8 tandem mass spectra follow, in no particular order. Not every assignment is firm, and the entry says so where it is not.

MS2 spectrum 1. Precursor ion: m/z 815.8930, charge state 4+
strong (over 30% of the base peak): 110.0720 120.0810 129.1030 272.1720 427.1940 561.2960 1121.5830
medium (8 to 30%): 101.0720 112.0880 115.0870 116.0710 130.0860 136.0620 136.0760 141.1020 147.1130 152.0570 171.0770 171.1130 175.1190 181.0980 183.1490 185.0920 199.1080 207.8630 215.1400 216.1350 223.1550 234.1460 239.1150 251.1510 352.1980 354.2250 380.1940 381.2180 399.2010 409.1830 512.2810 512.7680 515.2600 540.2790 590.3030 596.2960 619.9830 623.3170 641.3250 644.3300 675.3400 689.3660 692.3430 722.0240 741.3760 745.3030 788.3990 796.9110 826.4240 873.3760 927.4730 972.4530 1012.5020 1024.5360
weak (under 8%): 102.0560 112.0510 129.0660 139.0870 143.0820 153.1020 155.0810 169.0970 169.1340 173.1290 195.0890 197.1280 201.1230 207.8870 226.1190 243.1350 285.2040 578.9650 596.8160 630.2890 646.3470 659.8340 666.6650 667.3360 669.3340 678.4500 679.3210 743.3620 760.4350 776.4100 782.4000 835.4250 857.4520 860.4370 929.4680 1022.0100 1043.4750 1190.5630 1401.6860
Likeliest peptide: STTHLTPTPSRPSTQHGATT[+79.9663]PPTGSSTLFSK - 0.55; or STTHLTPTPSRPSTQHGAT[+79.9663]TPPTGSSTLFSK - 0.20; or STTHLTPT[+79.9663]PSRPSTQHGATTPPTGSSTLFSK - 0.05
Same sequence; the site is what is uncertain.
Protein match: Protein transport protein sec73 (NCU01465, V5ILK3)
Peak assignments, assuming the first:
* 147.1130 = y1+
* 234.1460 = y2+
* 381.2180 = y3+
* 826.4240 = y8+
* 927.4730 = y9+
* 1024.5360 = y10+
* 512.7680 = y10++
* 1121.5830 = y11+
* 561.2960 = y11++
* 427.1940 = b4+
* 540.2790 = b5+
* 641.3250 = b6+
* 590.3030 = b11++
* 796.9110 = b15++
* 596.2960 = b17+++
* 929.4680 = b18++
* 619.9830 = b18+++
* 129.1030 = y1-H2O+
* 130.0860 = y1-NH3+
* 216.1350 = y2-H2O+
* 171.0770 = b2-H2O+
* 409.1830 = b4-H2O+
* 623.3170 = b6-H2O+
* 788.3990 = b15-NH3++
* 399.2010 = a4+
* 512.2810 = a5+
* 129.0660 = int. GA
* 171.1130 = int. TP-CO
* 181.0980 = int. TP-H2O
* 185.0920 = int. PS
* 195.0890 = int. HG
* 197.1280 = int. LT-H2O
* 199.1080 = int. TP
* 215.1400 = int. LT
* 223.1550 = int. HL-CO
* 239.1150 = int. TH
* 251.1510 = int. HL
* 352.1980 = int. THL
* 101.0720 = imm Q
* 110.0720 = imm H
* 112.0880 = imm R-NH3
* 120.0810 = imm F

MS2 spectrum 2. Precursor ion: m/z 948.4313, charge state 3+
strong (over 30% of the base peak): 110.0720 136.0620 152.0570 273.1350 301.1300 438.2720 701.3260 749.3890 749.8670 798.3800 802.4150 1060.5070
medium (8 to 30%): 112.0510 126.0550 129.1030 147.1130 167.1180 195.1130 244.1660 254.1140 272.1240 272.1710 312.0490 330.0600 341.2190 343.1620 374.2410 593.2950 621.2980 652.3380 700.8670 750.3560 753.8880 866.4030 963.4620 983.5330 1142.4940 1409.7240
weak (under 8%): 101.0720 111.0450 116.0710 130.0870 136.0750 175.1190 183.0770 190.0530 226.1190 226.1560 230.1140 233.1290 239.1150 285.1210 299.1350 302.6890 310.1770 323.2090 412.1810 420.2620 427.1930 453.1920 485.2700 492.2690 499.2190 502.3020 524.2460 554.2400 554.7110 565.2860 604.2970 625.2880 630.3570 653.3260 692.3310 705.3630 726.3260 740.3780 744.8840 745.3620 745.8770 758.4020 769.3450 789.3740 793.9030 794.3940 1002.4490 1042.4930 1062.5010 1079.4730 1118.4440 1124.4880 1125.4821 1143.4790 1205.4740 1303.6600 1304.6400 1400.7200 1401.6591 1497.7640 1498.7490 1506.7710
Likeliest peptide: T[+79.9663]MTHTATSNTNPPPSNQPQQQQGGIK - 0.65; or TMTHT[+79.9663]ATSNTNPPPSNQPQQQQGGIK - 0.10; or TMTHTATSNT[+79.9663]NPPPSNQPQQQQGGIK - 0.10; or TMTHTATS[+79.9663]NTNPPPSNQPQQQQGGIK - 0.05
Same sequence; the site is what is uncertain.
Protein match: non-specific serine/threonine protein kinase (ck-1b, V5IKR9)
Peak assignments, assuming the first:
* 147.1130 = y1+
* 374.2410 = y4+
* 502.3020 = y5+
* 630.3570 = y6+
* 983.5330 = y9+
* 492.2690 = y9++
* 1409.7240 = y13+
* 705.3630 = y13++
* 1506.7710 = y14+
* 753.8880 = y14++
* 802.4150 = y15++
* 129.1030 = y1-H2O+
* 130.0870 = y1-NH3+
* 485.2700 = y5-NH3+
* 744.8840 = y14-H2O++
* 793.9030 = y15-NH3++
* 453.1920 = b4-H3PO4+
* 554.2400 = b5-H3PO4+
* 726.3260 = b7-H3PO4+
* 554.7110 = b10-H2O++
* 1142.4940 = b11-H3PO4+
* 101.0720 = imm Q
* 110.0720 = imm H

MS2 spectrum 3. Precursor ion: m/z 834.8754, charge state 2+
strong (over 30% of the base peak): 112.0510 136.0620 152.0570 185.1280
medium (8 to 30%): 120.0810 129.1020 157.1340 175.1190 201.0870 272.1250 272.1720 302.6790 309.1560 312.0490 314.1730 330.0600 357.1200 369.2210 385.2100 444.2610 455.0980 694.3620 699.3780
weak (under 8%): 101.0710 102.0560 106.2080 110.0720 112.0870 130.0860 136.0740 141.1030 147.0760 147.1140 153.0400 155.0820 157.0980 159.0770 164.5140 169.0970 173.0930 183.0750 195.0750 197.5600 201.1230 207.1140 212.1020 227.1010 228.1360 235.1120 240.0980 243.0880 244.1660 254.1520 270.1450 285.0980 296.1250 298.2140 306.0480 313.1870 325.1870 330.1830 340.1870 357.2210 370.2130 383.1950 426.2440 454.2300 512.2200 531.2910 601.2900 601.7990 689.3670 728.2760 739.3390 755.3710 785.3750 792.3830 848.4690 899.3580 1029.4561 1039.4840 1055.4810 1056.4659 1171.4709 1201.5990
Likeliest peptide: LAEALSANGNTDTS[+79.9663]PK - 0.80; or LAEALSANGNTDT[+79.9663]SPK - 0.15
Same sequence; the site is what is uncertain.
Protein match: Uncharacterized protein (NCU00332, Q7RZN2)
Peak assignments, assuming the first:
* 147.1140 = y1+
* 244.1660 = y2+
* 512.2200 = y4+
* 899.3580 = y8+
* 1171.4709 = y11+
* 185.1280 = b2+
* 314.1730 = b3+
* 385.2100 = b4+
* 129.1020 = y1-H2O+
* 130.0860 = y1-NH3+
* 313.1870 = y3-H3PO4+
* 157.1340 = a2+
* 102.0560 = imm E

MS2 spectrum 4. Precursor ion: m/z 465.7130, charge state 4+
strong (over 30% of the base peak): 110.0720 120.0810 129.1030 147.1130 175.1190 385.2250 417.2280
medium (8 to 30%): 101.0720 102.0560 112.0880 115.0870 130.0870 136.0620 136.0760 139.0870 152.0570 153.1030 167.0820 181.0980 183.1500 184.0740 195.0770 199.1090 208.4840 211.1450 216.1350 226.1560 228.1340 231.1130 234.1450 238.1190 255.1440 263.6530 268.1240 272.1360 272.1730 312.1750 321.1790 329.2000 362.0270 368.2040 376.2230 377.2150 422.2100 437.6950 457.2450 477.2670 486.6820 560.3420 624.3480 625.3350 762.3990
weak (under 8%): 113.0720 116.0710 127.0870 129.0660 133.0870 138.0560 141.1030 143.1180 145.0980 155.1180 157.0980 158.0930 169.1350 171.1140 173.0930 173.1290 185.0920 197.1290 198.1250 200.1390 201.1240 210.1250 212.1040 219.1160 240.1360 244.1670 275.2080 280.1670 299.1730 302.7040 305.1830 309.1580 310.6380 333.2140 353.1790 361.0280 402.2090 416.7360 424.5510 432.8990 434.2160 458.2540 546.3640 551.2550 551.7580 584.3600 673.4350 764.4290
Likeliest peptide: RDPS[+79.9663]PSHDINPSTAASK - 0.75; or RDPSPS[+79.9663]HDINPSTAASK - 0.20
Same sequence; the site is what is uncertain.
Protein match: DUF1770-domain-containing protein (NCU00411, Q7RYQ0)
Peak assignments, assuming the first:
* 147.1130 = y1+
* 234.1450 = y2+
* 305.1830 = y3+
* 376.2230 = y4+
* 477.2670 = y5+
* 272.1360 = b2+
* 486.6820 = b8++
* 129.1030 = y1-H2O+
* 130.0870 = y1-NH3+
* 216.1350 = y2-H2O+
* 437.6950 = b8-H3PO4++
* 551.2550 = b10-H3PO4++
* 110.0720 = imm H
* 112.0880 = imm R-NH3

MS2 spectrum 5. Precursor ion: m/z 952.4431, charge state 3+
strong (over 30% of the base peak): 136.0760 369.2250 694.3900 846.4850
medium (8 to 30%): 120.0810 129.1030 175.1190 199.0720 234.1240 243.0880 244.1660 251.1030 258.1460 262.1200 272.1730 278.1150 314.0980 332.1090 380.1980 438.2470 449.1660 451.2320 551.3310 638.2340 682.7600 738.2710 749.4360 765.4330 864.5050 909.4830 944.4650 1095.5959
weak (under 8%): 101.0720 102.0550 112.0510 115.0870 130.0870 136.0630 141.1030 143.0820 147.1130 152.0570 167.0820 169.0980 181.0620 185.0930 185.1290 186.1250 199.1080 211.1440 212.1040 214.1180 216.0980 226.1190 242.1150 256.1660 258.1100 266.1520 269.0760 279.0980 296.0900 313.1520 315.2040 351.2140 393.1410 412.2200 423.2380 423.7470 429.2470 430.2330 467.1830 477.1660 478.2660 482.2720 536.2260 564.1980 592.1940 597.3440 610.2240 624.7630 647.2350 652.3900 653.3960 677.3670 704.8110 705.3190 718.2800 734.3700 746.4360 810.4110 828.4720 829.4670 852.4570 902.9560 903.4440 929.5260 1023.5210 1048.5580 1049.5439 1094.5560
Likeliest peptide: ATSAVS[+79.9663]GTSGNT[+79.9663]VAAAIAAANGSAPPANAPK - 0.15; or ATSAVS[+79.9663]GTS[+79.9663]GNTVAAAIAAANGSAPPANAPK - 0.15; or ATSAVSGTS[+79.9663]GNT[+79.9663]VAAAIAAANGSAPPANAPK - 0.10; or ATSAVSGT[+79.9663]SGNT[+79.9663]VAAAIAAANGSAPPANAPK - 0.10
Same sequence; the site is what is uncertain.
Peak assignments, assuming the first:
* 147.1130 = y1+
* 244.1660 = y2+
* 315.2040 = y3+
* 429.2470 = y4+
* 597.3440 = y6+
* 694.3900 = y7+
* 765.4330 = y8+
* 852.4570 = y9+
* 909.4830 = y10+
* 1023.5210 = y11+
* 1094.5560 = y12+
* 430.2330 = b5+
* 129.1030 = y1-H2O+
* 130.0870 = y1-NH3+
* 677.3670 = y7-NH3+
* 242.1150 = b3-H2O+
* 313.1520 = b4-H2O+
* 412.2200 = b5-H2O+

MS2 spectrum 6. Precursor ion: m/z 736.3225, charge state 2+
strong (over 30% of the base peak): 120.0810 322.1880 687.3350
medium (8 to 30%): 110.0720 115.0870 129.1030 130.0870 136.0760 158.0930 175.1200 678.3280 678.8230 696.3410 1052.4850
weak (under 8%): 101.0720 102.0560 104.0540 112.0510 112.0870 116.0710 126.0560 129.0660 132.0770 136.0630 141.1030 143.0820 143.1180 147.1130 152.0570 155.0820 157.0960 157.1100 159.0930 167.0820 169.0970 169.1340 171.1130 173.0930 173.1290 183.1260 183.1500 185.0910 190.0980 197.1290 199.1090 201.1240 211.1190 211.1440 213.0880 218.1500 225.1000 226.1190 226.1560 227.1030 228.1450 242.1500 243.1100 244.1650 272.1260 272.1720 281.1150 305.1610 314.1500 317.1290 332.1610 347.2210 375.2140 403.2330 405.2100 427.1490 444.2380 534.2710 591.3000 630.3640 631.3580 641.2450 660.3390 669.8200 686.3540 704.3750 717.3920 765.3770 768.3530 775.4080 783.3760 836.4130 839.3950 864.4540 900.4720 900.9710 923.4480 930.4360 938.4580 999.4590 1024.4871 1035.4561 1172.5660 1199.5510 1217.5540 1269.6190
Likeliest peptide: RAFS[+79.9663]FSSASEFR - 0.98
Mods: phosphorylation on S4
Molecular formula: C62H91N18O22P
Calculated mass: 1470.6293 Da
Protein match: Protein BNI4 (NCU00064, Q7RX86)
Peak assignments:
* 175.1200 = y1+
* 322.1880 = y2+
* 696.3410 = y6+
* 783.3760 = y7+
* 930.4360 = y8+
* 228.1450 = b2+
* 375.2140 = b3+
* 157.1100 = y1-H2O+
* 158.0930 = y1-NH3+
* 305.1610 = y2-NH3+
* 999.4590 = y9-H3PO4+
* 1217.5540 = y11-H3PO4+
* 211.1190 = b2-NH3+
* 444.2380 = b4-H3PO4+
* 591.3000 = b5-H3PO4+
* 678.3280 = b6-H3PO4+
* 765.3770 = b7-H3PO4+
* 836.4130 = b8-H3PO4+
* 923.4480 = b9-H3PO4+
* 1052.4850 = b10-H3PO4+
* 1199.5510 = b11-H3PO4+
* 347.2210 = a3+
* 687.3350 = precursor-H3PO4++
* 102.0560 = imm E
* 112.0870 = imm R-NH3
* 120.0810 = imm F

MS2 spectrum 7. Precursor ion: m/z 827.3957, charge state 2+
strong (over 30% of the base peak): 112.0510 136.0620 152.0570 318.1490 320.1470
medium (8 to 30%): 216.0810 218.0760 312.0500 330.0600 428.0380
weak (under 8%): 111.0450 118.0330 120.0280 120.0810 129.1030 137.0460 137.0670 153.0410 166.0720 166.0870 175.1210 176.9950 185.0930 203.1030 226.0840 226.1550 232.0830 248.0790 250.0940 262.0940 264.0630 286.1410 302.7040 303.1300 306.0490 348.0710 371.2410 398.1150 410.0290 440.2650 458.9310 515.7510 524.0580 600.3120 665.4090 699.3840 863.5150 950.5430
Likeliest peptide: TTTSNTSPTPKS[+79.9663]PVR - 0.85
Mods: phosphorylation on S12
Molecular formula: C65H113N20O28P
Calculated mass: 1652.7771 Da
Protein match: Uncharacterized protein (NCU04590, Q1K651)
Peak assignments:
* 175.1210 = y1+
* 371.2410 = y3+
* 203.1030 = b2+
* 440.2650 = y4-H3PO4+
* 665.4090 = y6-H3PO4+
* 863.5150 = y8-H3PO4+
* 950.5430 = y9-H3PO4+
* 515.7510 = y9-H2O++
* 185.0930 = b2-H2O+
* 286.1410 = b3-H2O+

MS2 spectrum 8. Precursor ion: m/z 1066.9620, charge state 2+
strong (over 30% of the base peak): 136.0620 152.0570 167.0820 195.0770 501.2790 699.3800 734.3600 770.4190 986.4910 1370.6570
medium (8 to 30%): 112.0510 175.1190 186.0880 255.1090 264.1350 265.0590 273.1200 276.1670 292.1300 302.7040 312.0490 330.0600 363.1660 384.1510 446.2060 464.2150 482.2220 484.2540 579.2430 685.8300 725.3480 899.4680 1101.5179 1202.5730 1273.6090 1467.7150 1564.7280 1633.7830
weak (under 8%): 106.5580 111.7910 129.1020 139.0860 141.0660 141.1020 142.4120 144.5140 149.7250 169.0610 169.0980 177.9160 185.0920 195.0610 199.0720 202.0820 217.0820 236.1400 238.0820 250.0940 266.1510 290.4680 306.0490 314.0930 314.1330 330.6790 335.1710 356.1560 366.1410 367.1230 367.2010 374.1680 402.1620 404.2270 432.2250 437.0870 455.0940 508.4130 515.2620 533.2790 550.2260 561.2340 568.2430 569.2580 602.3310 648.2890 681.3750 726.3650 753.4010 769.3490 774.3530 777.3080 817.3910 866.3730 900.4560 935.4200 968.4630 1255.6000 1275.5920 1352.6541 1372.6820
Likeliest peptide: ANSEPS[+79.9663]PPATDSEAPTPQTR - 0.99
Mods: phosphorylation on S6
Molecular formula: C84H134N25O38P
Calculated mass: 2131.9059 Da
Protein match: Proteophosphoglycan 5 (NCU06223, Q7SBT2)
Peak assignments:
* 175.1190 = y1+
* 276.1670 = y2+
* 404.2270 = y3+
* 501.2790 = y4+
* 602.3310 = y5+
* 699.3800 = y6+
* 770.4190 = y7+
* 899.4680 = y8+
* 986.4910 = y9+
* 1101.5179 = y10+
* 1202.5730 = y11+
* 1273.6090 = y12+
* 1370.6570 = y13+
* 685.8300 = y13++
* 1467.7150 = y14+
* 734.3600 = y14++
* 866.3730 = y16++
* 186.0880 = b2+
* 273.1200 = b3+
* 402.1620 = b4+
* 484.2540 = y4-NH3+
* 681.3750 = y6-H2O+
* 753.4010 = y7-NH3+
* 1255.6000 = y12-H2O+
* 1352.6541 = y13-H2O+
* 725.3480 = y14-H2O++
* 1633.7830 = y16-H3PO4+
* 817.3910 = y16-H3PO4++
* 169.0610 = b2-NH3+
* 255.1090 = b3-H2O+
* 384.1510 = b4-H2O+
* 568.2430 = b6-H3PO4+
* 374.1680 = a4+
* 141.1020 = int. PA-CO
* 169.0980 = int. PA
* 199.0720 = int. SE-H2O
* 202.0820 = int. NS
* 217.0820 = int. SE
* 265.0590 = int. PS[+79.9663]
* 266.1510 = int. PPA
* 314.1330 = int. SEP
* 367.2010 = int. PPAT
* 482.2220 = int. PPATD
* 569.2580 = int. PPATDS

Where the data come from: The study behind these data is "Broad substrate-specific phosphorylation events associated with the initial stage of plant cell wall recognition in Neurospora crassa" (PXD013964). The sample was obtained from Neurospora crassa. The proteins underwent trypsin digestion. The instrument used was Q Exactive.